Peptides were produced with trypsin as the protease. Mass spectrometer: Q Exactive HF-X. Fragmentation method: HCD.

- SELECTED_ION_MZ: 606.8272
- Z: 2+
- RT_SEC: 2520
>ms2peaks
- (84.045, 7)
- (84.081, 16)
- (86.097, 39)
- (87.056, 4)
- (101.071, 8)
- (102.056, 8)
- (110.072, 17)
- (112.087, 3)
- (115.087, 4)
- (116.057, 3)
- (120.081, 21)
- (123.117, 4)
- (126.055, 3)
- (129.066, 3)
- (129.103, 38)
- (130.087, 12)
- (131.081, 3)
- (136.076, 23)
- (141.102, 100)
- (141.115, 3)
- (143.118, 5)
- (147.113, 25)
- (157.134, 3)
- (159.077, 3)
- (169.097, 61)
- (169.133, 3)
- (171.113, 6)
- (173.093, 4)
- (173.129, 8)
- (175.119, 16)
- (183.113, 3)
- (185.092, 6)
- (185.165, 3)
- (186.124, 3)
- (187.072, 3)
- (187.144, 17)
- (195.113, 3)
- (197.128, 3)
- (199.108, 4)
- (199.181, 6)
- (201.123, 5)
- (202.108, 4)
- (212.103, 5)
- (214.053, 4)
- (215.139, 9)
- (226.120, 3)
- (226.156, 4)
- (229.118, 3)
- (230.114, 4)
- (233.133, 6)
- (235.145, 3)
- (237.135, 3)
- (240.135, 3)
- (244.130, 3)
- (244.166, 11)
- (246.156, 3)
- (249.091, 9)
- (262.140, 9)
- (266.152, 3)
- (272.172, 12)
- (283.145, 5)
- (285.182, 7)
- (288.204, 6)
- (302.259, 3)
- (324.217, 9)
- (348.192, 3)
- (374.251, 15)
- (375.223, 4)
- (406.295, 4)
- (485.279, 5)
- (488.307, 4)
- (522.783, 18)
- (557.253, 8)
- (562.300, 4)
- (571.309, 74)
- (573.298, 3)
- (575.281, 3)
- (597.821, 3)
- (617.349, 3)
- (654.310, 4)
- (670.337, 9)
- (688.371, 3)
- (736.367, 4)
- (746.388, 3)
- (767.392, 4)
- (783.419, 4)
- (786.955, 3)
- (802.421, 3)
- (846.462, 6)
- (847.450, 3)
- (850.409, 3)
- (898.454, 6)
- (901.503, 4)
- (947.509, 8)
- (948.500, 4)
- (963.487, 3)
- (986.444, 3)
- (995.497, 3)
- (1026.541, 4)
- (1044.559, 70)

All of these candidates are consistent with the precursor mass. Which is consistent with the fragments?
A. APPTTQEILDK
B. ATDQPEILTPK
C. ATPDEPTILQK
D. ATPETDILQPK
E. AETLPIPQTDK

Option A.

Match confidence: 0.99
Ions assigned: 84.045 imm(E-H2O), 84.081 imm(K-NH3), 86.097 imm(L/I), 101.071 imm(Q), 102.056 imm(E), 129.103 y1-H2O, 130.087 y1-NH3, 141.102 a2, 147.113 y1, 169.097 b2, 171.113 internal-PT-CO, 195.113 internal-PP, 199.108 internal-PT, 201.123 internal-LD-CO, 212.103 internal-TQ-H2O, 229.118 internal-LD, 230.114 internal-TQ, 244.130 y2-H2O, 262.140 y2, 266.152 b3, 375.223 y3, 488.307 y4, 522.783 y9 2+, 557.253 internal-PTTQE, 562.300 y10-H2O 2+, 571.309 y10 2+, 597.821 precursor-H2O 2+, 617.349 y5, 654.310 internal-PPTTQE, 670.337 internal-PTTQEI, 846.462 y7, 947.509 y8, 1026.541 y9-H2O, 1044.559 y9